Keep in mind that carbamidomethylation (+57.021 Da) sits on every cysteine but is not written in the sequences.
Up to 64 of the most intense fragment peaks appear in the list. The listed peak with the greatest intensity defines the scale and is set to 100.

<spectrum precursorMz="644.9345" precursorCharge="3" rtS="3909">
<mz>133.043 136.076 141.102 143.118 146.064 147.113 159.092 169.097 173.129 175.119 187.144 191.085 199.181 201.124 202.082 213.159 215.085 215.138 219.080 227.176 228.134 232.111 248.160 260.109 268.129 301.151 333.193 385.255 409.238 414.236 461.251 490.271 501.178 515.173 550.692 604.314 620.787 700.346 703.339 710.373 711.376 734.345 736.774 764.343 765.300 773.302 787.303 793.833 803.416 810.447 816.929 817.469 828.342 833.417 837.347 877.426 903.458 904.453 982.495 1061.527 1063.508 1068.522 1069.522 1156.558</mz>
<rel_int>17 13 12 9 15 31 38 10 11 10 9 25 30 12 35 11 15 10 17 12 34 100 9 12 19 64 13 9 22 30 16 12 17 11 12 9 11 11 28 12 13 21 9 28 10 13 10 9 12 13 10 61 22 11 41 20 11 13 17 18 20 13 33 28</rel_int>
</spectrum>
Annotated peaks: y1 +K at 147.113; y2 +W at 333.193; y4 +GA at 461.251; y7 +GTD at 734.345; y8 +V at 833.417; y9 +A at 904.453; y16²⁺ at 793.833; y17²⁺ +S at 837.347; b2 +CV at 260.109; y17-H2O²⁺ at 828.342; a1 at 133.043; a2 at 232.111; internal AVG at 228.134; imm. W at 159.092
Plausible peptides:
- CVSCADGAGLAVGTDGAWK with a calcium ion in place of two protons (+37.947 Da); the site is not settled [40%]
- other [60%]
Measured neutral mass: 1931.782 Da

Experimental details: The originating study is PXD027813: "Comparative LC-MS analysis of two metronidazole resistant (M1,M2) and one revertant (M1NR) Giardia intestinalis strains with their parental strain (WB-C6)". Sample: Giardia lamblia ATCC 50803. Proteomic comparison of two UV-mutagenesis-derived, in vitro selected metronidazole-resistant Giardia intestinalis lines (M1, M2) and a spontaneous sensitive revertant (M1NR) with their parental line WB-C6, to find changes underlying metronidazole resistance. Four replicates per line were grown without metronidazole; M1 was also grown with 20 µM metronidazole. The sample: material: trophozoite cells; medium: TYI-S-33; strain: WB-C6; genotype: parental, metronidazole sensitive. The digest was prepared with trypsin. MS2 spectra: HCD, acquired on Q Exactive Plus.